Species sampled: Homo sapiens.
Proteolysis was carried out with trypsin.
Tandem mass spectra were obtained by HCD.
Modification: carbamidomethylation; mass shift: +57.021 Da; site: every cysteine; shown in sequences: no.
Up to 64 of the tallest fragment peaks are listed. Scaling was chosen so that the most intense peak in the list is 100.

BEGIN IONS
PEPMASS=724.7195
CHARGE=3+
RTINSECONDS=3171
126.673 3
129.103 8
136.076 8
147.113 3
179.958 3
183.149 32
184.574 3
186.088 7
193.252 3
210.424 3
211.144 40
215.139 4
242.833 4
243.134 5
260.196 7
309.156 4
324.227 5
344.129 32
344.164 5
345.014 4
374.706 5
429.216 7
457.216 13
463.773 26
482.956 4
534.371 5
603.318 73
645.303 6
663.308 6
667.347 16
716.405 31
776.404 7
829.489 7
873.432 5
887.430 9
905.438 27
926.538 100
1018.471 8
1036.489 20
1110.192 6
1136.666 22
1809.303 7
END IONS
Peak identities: 129.10 [y1-H2O], 136.08 [imm Y], 147.11 [y1], 183.15 [internal PL-CO], 186.09 [internal GQ], 211.14 [internal PL], 215.14 [internal LE-CO], 243.13 [internal LE], 260.20 [y2], 324.23 [internal LPL], 344.13 [internal PMD], 463.77 [y8++], 603.32 [y5], 645.30 [b6-H2O], 663.31 [b6], 667.35 [internal PLLPMD], 716.41 [y6], 776.40 [b7], 829.49 [y7], 887.43 [b8-H2O], 905.44 [b8], 926.54 [y8], 1018.47 [b9-H2O], 1036.49 [b9], 1136.67 [y10]
Top candidate: EGKGQYLEMPLPLLPMDLK 0.99
Modified residues: none; Monoisotopic mass: 2171.1370 Da; Mass error: -0.2 ppm; Neutral mass: 2171.137 Da; Order taken from the database: E1-Y6, P10-L11, P15-D17